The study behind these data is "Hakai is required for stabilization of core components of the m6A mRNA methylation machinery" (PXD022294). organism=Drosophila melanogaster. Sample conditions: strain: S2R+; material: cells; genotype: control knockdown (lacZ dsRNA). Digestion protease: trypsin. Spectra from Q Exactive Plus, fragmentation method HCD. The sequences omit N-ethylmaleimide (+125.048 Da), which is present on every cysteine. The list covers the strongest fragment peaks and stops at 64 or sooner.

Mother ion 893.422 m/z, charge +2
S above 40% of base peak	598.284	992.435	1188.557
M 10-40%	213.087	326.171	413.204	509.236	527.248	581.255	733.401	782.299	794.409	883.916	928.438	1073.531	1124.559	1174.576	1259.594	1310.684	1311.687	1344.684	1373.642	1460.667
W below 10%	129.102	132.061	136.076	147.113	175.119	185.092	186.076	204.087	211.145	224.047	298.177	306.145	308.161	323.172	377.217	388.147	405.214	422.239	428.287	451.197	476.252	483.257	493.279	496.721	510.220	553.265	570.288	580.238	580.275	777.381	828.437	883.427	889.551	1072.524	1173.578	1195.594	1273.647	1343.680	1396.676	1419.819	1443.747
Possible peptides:
#1 DPLSNAPVPISDEEM[Oxidation]R, 99%
Modifications: oxidation on M15 | Molecular formula: C74H120N20O29S | Bonds covered: 10 of 15 | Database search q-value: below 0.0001 | Organism: Drosophila melanogaster | Residues whose order the peaks leave open: D1-P2, P7-V8, P9-I10, S11-D12, E14-M15
Explained peaks: 175.119 y1 | 451.197 y3 | 580.238 y4 | 782.299 y6 | 992.435 y8 | 496.721 y8^2+ | 1188.557 y10 | 1259.594 y11 | 1373.642 y12 | 1460.667 y13 | 213.087 b2 | 326.171 b3 | 413.204 b4 | 527.248 b5 | 598.284 b6 | 794.409 b8 | 928.438 y8-CH4SO | 1124.559 y10-CH4SO | 1195.594 y11-CH4SO | 1396.676 y13-CH4SO | 308.161 b3-H2O | 509.236 b5-H2O | 510.220 b5-NH3 | 580.275 b6-H2O | 581.255 b6-NH3 | 777.381 b8-NH3 | 185.092 a2 | 298.177 a3 | 570.288 a6 | 211.145 int(PL) | 483.257 int(PLSNA)